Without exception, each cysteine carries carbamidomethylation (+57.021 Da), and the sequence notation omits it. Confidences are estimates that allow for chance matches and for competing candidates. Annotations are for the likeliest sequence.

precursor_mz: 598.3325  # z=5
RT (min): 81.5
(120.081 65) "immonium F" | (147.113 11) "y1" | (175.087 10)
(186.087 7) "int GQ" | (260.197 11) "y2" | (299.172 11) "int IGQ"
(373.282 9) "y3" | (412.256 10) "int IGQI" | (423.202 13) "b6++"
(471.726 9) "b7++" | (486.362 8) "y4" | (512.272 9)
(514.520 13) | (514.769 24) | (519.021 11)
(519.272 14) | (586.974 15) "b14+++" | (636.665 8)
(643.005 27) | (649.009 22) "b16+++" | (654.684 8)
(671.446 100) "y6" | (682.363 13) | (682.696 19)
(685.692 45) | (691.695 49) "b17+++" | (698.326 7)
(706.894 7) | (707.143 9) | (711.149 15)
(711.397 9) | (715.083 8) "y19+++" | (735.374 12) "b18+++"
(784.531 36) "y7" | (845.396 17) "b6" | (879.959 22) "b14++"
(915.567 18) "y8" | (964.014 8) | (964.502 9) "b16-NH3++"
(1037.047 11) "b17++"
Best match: FWRPEEPLEAIRPHVSQMIGQIILK
Estimated probability: 90%
Also possible: none found
Modified residues: none
Elemental formula: C138H219N37O35S
Matched intensity: 65%
Bonds covered: 11 of 24
Precursor neutral mass: 2986.626 Da
Stretches of unproven order: F1-E6, L8-H14, V15-S16, G20-Q21

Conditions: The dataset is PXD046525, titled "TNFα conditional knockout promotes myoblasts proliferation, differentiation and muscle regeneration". The sample was taken from Mus musculus. Conditions of this sample: material: primary myoblasts; genotype: floxed control (Tnf flox); time: 2 days differentiation; extract: nuclear protein fraction. Cleavage enzyme: trypsin. The spectra come from Orbitrap Exploris 480, and fragmentation was by HCD.